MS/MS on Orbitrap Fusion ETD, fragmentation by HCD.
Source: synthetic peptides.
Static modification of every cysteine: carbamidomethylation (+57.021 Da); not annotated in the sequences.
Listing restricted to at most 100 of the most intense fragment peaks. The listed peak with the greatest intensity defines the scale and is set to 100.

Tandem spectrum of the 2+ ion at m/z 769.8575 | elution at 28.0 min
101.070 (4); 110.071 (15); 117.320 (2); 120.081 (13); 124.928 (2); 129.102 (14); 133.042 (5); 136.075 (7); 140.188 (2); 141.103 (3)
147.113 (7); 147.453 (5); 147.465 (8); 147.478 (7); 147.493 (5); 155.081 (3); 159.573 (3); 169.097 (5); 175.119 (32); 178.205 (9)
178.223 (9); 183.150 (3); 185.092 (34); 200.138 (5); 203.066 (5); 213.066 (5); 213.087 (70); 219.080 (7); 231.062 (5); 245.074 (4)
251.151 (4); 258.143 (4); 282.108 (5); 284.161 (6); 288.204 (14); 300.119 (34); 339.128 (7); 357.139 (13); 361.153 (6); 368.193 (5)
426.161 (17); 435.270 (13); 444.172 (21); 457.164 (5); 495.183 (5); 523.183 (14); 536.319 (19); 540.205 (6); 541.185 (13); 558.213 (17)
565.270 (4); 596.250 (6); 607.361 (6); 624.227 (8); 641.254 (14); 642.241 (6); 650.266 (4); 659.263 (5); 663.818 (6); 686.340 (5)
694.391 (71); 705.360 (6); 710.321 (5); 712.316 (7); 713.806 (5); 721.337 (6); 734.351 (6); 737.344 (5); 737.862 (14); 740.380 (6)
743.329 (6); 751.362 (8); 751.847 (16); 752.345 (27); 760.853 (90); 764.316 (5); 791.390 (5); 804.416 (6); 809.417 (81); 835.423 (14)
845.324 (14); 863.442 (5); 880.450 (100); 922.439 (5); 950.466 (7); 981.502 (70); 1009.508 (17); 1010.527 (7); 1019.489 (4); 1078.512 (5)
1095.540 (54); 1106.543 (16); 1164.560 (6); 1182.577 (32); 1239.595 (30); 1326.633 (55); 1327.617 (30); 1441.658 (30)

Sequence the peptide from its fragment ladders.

The uncharged mass of the precursor at m/z 769.8575 (2+) is 1537.700 Da.

y series | from C-terminus | start H2O + H+ (19.018):
y1 175.119: +156.101 = R
y2 288.204: +113.085 = L/I
y3 435.270: +147.066 = F
y4 536.319: +101.049 = T
y5 607.361: +71.042 = A
y6 694.391: +87.030 = S
y7 809.417: +115.026 = D
y8 880.450: +71.033 = A
y9 981.502: +101.052 = T
y10 1095.540: +114.038 = N
y11 1182.577: +87.037 = S
y12 1239.595: +57.018 = G
y13 1326.633: +87.038 = S
y14 1441.658: +115.025 = D
From the final y ion to the whole peptide (MH+): 97.05 = P

Reading the b ions from the N-terminus, with a proton (1.007) as the start:
b2 213.087: +212.080 = tentatively D + P, order unknown
b3 300.119: +87.032 = S
b4 357.139: +57.020 = G
b5 444.172: +87.033 = S
b6 558.213: +114.041 = N
b7 659.263: +101.050 = T
b 845.324: +186.061 = tentatively W, or A + D, or E + G, order unknown

Match = PDSGSNTADSATFIR, mass (calc.) = 1537.701 Da. Caveat: nothing in these steps tells L from I.

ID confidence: firm, 99%
Labelled peaks: y1 at 175.119 | y2 at 288.204 | y3 at 435.270 | y4 at 536.319 | y5 at 607.361 | y6 at 694.391 | y7 at 809.417 | y8 at 880.450 | y9 at 981.502 | y10 at 1095.540 | y11 at 1182.577 | y12 at 1239.595 | y13 at 1326.633 | y13^2 at 663.818 | y14 at 1441.658 | y14^2 at 721.337 | b2 at 213.087 | b3 at 300.119 | b4 at 357.139 | b5 at 444.172 | b6 at 558.213 | b7 at 659.263 | b9 at 845.324 | y10-NH3 at 1078.512 | y11-H2O at 1164.560 | b3-H2O at 282.108 | b4-H2O at 339.128 | b5-H2O at 426.161 | b6-H2O at 540.205 | b6-NH3 at 541.185 | b7-H2O at 641.254 | b7-NH3 at 642.241 | a2 at 185.092 | prec-H2O^2 at 760.853 | int DS at 203.066 | imm F at 120.081 | y13+i at 1327.617